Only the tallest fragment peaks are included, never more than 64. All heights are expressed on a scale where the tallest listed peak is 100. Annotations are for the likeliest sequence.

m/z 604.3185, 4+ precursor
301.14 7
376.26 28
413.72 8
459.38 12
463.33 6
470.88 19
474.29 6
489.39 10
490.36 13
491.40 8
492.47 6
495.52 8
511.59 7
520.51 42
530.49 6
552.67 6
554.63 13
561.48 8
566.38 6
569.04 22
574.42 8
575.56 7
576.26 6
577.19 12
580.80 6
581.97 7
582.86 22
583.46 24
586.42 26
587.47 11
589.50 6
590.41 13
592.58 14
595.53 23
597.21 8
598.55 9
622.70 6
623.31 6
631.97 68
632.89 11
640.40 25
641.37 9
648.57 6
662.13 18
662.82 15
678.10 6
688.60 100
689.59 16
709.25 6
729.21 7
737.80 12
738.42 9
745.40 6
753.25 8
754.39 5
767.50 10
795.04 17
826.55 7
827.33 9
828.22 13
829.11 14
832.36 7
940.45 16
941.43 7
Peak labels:
376.26 → y7^2
459.38 → y13^3
520.51 → b7^2
552.67 → y10^2
592.58 → y16^3
631.97 → y12^2
640.40 → b4
641.37 → b4 M+1
688.60 → y13^2
737.80 → y14^2
795.04 → y15^2
826.55 → b5
832.36 → b13^2
940.45 → b6
941.43 → b6 M+1
Match: (tmt)-LPAEWNVLGTDHTLHDGGPR
Probability: 90%
Mods: a TMT 6/10/11-plex tag on the N-terminus | Chemical formula: C104[13C]4H165N30[15N]O32 | Calculated monoisotopic mass: 2413.2341 Da | Precursor mass error: +4.4 ppm | Explained intensity: 42% | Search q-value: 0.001 | From protein: A-kinase anchor protein 13 (Akap13, E9Q394) | Precursor neutral mass: 2413.245 Da | Residues the ladder does not order: L1-E4, G9-T10, D11-T13, L14-R20

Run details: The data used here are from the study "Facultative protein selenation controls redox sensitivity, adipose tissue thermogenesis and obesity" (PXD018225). The sample comes from Mus musculus. Protein cleavage by trypsin. Tandem mass spectra were obtained on LTQ Orbitrap Velos by means of CID fragmentation. Expect fragment mass errors of up to 0.5 m/z.